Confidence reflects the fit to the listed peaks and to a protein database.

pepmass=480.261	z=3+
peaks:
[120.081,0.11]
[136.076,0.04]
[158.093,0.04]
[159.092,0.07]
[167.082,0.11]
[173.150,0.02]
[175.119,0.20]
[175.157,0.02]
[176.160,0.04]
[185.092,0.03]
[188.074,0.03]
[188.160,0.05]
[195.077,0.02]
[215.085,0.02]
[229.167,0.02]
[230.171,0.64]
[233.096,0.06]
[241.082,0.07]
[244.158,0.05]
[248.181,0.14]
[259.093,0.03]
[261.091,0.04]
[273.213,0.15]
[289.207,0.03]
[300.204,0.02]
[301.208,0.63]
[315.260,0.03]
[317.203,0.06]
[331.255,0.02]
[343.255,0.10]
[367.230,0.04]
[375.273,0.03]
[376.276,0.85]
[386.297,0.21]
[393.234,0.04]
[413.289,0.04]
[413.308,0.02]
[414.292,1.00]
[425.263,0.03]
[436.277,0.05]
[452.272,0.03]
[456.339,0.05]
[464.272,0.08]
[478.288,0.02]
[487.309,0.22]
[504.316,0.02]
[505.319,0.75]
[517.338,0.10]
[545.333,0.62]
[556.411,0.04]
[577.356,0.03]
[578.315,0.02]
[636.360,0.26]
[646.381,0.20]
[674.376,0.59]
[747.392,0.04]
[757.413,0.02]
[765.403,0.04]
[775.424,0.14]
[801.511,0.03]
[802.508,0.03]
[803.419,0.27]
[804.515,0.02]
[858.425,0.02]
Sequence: [+229.1629]-AIMEEMEK[+229.1629] - 0.99
PTMs: a TMT 6/10/11-plex tag on the N-terminus and a TMT 6/10/11-plex tag on K8 | Elemental formula: C56[13C]8H109N11[15N]2O19S2 | Share of listed intensity explained: 78% | Cleavages seen: 7 of 7 | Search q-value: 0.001 | Neutral mass: 1437.761 Da | Order taken from the database: none
Fragment matches: 230.171 cleaved tag; 233.096 ME-CO internal; 241.082 EE-H2O internal; 244.158 y2-H2O++; 259.093 EE internal; 261.091 ME internal; 273.213 a1+; 301.208 b1+; 376.276 y1+; 386.297 a2+; 414.292 b2+; 487.309 y2-H2O+; 505.319 y2+; 517.338 a3+; 545.333 b3+; 636.360 y3+; 646.381 a4+; 674.376 b4+; 747.392 y4-H2O+; 765.403 y4+; 775.424 a5+; 803.419 b5+

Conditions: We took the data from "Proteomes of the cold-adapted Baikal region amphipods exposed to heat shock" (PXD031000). The sample: organism: Eulimnogammarus verrucosus; material: whole body; mixed conditions: heat shock (24.6 °C, 24 h), control 6 °C before and after exposition, pooled reference. Digestion enzyme: trypsin. Run on Q Exactive. Fragment m/z values are singly charged equivalents where a charge could be assigned, and as recorded otherwise.